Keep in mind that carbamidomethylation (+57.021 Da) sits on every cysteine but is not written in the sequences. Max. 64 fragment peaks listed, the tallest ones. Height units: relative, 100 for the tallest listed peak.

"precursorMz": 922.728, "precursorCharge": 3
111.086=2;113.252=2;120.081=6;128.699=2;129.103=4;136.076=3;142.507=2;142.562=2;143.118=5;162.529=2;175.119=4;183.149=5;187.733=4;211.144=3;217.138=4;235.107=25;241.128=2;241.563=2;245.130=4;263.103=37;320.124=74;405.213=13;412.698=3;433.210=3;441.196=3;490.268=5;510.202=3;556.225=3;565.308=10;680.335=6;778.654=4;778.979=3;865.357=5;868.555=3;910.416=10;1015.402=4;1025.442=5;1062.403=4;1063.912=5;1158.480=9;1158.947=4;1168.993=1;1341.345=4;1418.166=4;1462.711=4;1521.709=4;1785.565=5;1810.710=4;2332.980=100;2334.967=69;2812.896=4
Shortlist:
1) DFGIPIDDDSKEDYMDTEDYLNR (0.90)
PTMs: none
Chemical formula: C118H172N28O47S
Theoretical neutral mass: 2765.1650 Da
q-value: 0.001
Source protein: Dynein heavy chain at 16F (Dhc16F, Q9VWZ3)
Taxon: Drosophila melanogaster
Measured neutral mass: 2765.162 Da
Peak identities:
- y1, 175.119
- y4, 565.308
- y5, 680.335
- y7, 910.416
- y8, 1025.442
- y17(2+), 1062.403
- b2, 263.103
- b3, 320.124
- b4, 433.210
- y19-18(2+), 1158.480
- a2, 235.107
- a4, 405.213
- int. PIDD, 441.196
- int. PIDDD, 556.225
- imm. F, 120.081
- imm. Y, 136.076

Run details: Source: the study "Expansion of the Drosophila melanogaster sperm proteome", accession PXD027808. Sampled organism(s): Drosophila melanogaster. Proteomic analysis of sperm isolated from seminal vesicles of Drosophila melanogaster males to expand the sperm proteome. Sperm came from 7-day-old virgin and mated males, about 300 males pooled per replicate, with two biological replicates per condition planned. Sample details: strain: w1118; material: sperm from seminal vesicles; time: 7 days old; medium: cornmeal medium. Digestion protease: trypsin. MS/MS acquired on Q Exactive.